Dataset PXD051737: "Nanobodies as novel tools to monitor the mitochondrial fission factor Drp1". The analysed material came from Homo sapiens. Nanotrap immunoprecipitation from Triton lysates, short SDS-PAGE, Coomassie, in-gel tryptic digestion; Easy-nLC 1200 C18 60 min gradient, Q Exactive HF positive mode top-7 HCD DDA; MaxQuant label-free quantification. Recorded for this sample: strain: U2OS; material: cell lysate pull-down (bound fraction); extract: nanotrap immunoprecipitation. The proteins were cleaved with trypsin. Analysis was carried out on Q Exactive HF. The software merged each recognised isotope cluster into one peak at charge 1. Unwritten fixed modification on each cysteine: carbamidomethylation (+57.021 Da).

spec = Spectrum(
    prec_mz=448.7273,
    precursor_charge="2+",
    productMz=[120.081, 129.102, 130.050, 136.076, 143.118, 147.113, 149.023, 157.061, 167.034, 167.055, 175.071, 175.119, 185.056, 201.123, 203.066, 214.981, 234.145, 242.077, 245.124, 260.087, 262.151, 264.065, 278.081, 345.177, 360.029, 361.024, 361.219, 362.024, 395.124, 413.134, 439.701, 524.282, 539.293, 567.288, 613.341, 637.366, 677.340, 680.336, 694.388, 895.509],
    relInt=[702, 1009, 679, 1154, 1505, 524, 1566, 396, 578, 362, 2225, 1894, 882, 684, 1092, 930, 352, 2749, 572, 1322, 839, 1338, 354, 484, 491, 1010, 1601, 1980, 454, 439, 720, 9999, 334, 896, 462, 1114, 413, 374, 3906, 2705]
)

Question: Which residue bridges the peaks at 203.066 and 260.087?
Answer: Peak-to-peak difference 57.021; matches glycine (G), residue mass 57.021.

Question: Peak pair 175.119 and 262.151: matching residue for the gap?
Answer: The interval measures 87.032 and matches serine (S), residue mass 87.032.

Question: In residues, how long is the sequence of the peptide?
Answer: The peptide is 8 residues long.

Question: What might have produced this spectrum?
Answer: DSGIYVSR
Match confidence: confident

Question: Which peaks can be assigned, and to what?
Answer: y1 (175.119) | y2 (262.151) | y3 (361.219) | y4 (524.282) | y5 (637.366) | y6 (694.388) | b2 (203.066) | b3 (260.087) | y2-NH3 (245.124) | b2-H2O (185.056) | b3-H2O (242.077) | a2 (175.071) | immonium Y (136.076)

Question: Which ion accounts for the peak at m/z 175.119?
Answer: mz=175.119; ion=y1; description=the last residue (R), charge 1+

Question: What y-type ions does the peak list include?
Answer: y1, y2, y3, y4, y5 and y6.

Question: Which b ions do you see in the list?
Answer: b2 and b3.